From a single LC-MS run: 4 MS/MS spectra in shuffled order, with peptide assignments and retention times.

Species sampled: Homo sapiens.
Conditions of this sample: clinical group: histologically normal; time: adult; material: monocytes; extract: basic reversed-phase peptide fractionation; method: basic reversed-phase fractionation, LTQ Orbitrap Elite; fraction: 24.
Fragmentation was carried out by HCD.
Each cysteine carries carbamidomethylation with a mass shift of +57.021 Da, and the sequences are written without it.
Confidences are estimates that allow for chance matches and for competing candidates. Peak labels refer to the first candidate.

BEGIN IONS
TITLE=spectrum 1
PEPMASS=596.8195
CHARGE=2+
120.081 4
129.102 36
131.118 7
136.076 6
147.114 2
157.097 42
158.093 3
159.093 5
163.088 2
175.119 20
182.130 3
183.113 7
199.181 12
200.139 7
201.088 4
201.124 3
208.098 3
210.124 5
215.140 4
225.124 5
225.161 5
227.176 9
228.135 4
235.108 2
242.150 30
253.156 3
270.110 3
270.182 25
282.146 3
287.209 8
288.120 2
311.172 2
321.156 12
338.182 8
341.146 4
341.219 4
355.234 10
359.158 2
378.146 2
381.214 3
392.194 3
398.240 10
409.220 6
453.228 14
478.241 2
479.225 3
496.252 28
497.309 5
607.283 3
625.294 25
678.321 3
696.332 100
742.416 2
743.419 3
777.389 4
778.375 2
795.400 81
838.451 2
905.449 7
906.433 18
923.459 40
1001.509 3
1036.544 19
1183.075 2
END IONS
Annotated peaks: 175.12 is y1 +R; 338.18 is y2 +Y; 409.22 is y3 +A; 496.25 is y4 +S; 625.29 is y5 +E; 696.33 is y6 +A; 795.40 is y7 +V; 923.46 is y8 +Q; 1036.54 is y9 +L; 157.10 is b1 +(+43.01)-L; 270.18 is b2 +L; 398.24 is b3 +Q; 497.31 is b4 +V; 158.09 is y1-NH3; 321.16 is y2-NH3; 392.19 is y3-NH3; 478.24 is y4-H2O; 479.23 is y4-NH3; 607.28 is y5-H2O; 678.32 is y6-H2O; 777.39 is y7-H2O; 778.38 is y7-NH3; 905.45 is y8-H2O; 906.43 is y8-NH3; 453.23 is y8-H2O++; 381.21 is b3-NH3; 129.10 is a1; 200.14 is int(QV-CO); 201.09 is int(AE); 228.14 is int(QV); 235.11 is int(AY); 242.15 is int(LQ); 270.11 is int(AES-H2O); 288.12 is int(AES); 341.22 is int(LQV); 359.16 is int(AESA); 136.08 is immonium Y
Best match: (+43.01)-LLQVAESAYR, secure
Eluted at 68.1 min

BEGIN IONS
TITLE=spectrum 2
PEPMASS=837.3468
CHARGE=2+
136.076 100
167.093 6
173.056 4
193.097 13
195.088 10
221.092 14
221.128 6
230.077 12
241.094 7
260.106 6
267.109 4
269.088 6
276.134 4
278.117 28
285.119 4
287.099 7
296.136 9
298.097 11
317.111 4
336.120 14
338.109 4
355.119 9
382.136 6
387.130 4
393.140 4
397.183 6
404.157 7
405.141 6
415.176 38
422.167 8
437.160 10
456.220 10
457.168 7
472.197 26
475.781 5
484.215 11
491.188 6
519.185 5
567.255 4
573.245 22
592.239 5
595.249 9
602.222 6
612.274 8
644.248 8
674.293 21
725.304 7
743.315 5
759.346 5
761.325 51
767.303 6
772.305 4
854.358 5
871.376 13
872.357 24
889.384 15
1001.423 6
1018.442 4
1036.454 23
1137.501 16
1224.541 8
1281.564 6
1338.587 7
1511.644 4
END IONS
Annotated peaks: 278.12 is y2 +CV; 415.18 is y3 +H; 472.20 is y4 +G; 573.25 is y5 +T; 674.29 is y6 +T; 761.33 is y7 +S; 889.38 is y8 +Q; 1036.45 is y9 +F; 1137.50 is y10 +T; 1224.54 is y11 +S; 1281.56 is y12 +G; 1338.59 is y13 +G; 221.09 is b2 +YG; 336.12 is b3 +D; 393.14 is b4 +G; 260.11 is y2-H2O; 743.32 is y7-H2O; 871.38 is y8-H2O; 872.36 is y8-NH3; 1018.44 is y9-H2O; 519.19 is b6-H2O; 767.30 is b8-H2O; 193.10 is a2; 167.09 is int(GH-CO); 173.06 is int(GD); 195.09 is int(GH); 230.08 is int(GDG); 276.13 is int(FQ); 287.10 is int(GDGG); 296.14 is int(TGH); 298.10 is int(HC); 317.11 is int(DGGS); 355.12 is int(GHC); 397.18 is int(TTGH); 136.08 is immonium Y
Best match: YGDGGSTFQSTTGHCV, secure
Eluted at 25.4 min

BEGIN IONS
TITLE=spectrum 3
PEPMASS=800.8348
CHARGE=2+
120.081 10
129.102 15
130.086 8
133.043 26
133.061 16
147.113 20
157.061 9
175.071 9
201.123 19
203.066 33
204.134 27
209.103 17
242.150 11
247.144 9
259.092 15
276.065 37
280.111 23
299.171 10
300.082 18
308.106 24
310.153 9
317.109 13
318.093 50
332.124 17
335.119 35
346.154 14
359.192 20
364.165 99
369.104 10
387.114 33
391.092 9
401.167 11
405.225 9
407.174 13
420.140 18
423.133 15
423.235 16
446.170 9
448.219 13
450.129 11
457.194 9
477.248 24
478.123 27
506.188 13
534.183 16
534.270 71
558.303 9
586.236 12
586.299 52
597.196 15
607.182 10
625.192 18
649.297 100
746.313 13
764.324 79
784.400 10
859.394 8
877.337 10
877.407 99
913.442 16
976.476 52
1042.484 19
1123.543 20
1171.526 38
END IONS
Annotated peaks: 147.11 is y1 +K; 204.13 is y2 +G; 364.17 is y3 +C; 477.25 is y4 +L; 534.27 is y5 +G; 649.30 is y6 +N(+0.98); 764.32 is y7 +D; 877.41 is y8 +L; 976.48 is y9 +V; 1123.54 is y10 +F; 203.07 is b2 +SD; 318.09 is b3 +D; 478.12 is b4 +C; 625.19 is b5 +F; 129.10 is y1-H2O; 130.09 is y1-NH3; 346.15 is y3-H2O; 746.31 is y7-H2O; 859.39 is y8-H2O; 300.08 is b3-H2O; 607.18 is b5-H2O; 175.07 is a2; 450.13 is a4; 597.20 is a5; 247.14 is int(FV); 276.07 is int(DC); 280.11 is int(CF-CO); 308.11 is int(CF); 391.09 is int(DDC); 401.17 is int(LDN(+0.98)G); 407.17 is int(CFV); 423.13 is int(DCF); 446.17 is int(N(+0.98)GLC); 120.08 is immonium F; 133.04 is immonium C(cam)
Best match: SDDCFVLDN(+0.98)GLCGK, secure
Eluted at 46.9 min

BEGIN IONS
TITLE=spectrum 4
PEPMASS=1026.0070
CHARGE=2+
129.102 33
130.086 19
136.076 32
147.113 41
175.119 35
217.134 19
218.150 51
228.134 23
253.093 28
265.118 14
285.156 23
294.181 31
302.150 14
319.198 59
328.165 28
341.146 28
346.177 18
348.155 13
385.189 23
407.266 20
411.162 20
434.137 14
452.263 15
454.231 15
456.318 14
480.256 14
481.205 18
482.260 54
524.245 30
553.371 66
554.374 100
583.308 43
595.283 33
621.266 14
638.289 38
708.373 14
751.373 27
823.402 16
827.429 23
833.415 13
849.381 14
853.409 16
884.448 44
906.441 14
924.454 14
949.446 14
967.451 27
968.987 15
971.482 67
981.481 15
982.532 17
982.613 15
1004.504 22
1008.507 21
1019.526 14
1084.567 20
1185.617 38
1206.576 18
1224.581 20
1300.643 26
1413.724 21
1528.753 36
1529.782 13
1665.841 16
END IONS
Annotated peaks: 147.11 is y1 +K; 218.15 is y2 +A; 319.20 is y3 +T; 482.26 is y4 +Y; 583.31 is y5 +T; 827.43 is y7 +PF; 884.45 is y8 +G; 971.48 is y9 +S; 1084.57 is y10 +L; 1185.62 is y11 +T; 1300.64 is y12 +D; 1413.72 is y13 +L; 1528.75 is y14 +D; 833.42 is y15++ +H; 968.99 is y18++ +IGT; 228.13 is b2 +(+43.01)-AI; 285.16 is b3 +G; 638.29 is b6 +THD; 751.37 is b7 +L; 967.45 is b9 +DT; 1224.58 is b12 +LSG; 129.10 is y1-H2O; 130.09 is y1-NH3; 949.45 is b9-H2O; 1206.58 is b12-H2O; 253.09 is int(HD); 265.12 is int(TY); 302.15 is int(GPF); 328.17 is int(PFT-H2O); 346.18 is int(PFT); 411.16 is int(GTHD); 481.21 is int(HDLD); 136.08 is immonium Y
Best match: (+43.01)-AIGTHDLDTLSGPFTYTAK, secure
Eluted at 59.6 min